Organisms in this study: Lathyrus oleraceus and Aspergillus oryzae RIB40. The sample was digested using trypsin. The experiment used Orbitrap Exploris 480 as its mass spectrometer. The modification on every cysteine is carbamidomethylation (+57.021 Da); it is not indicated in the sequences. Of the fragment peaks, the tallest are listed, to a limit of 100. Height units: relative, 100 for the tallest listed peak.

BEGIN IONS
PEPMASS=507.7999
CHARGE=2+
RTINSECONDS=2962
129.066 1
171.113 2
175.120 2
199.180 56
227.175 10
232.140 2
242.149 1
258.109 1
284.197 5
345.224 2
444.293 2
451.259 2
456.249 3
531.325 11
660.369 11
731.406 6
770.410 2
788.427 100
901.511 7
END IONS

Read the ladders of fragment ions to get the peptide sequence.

Precursor neutral mass is 1013.585 Da (m/z 507.7999, charge state 2+).

y series, C-terminal residue first, counted from water plus a proton (19.018):
y1 175.120: +156.102 = R
y2 232.140: +57.020 = G
y3 345.224: +113.084 = L/I
y4 444.293: +99.069 = V
y5 531.325: +87.032 = S
y6 660.369: +129.044 = E
y7 731.406: +71.037 = A
y8 788.427: +57.021 = G
y9 901.511: +113.084 = L/I
Gap from the last y ion to MH+: 113.08 = L/I

The b-ion series, read from the N-terminus, with a start of 1.007 (one proton):
b2 227.175: +226.168 = tentatively L/I + L/I
b3 284.197: +57.022 = G

The matched peptide reads LIGAESVLGR and has a calculated mass of 1013.587 Da. These steps cannot tell L from I.

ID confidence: confident, 99%
Peak assignments: 129.07 [internal GA]; 171.11 [internal IG]; 175.12 [y1]; 199.18 [a2]; 227.18 [b2]; 232.14 [y2]; 242.15 [internal IGA]; 258.11 [internal GAE]; 284.20 [b3]; 345.22 [y3]; 444.29 [y4]; 451.26 [y9++]; 531.33 [y5]; 660.37 [y6]; 731.41 [y7]; 770.41 [y8-H2O]; 788.43 [y8]; 901.51 [y9]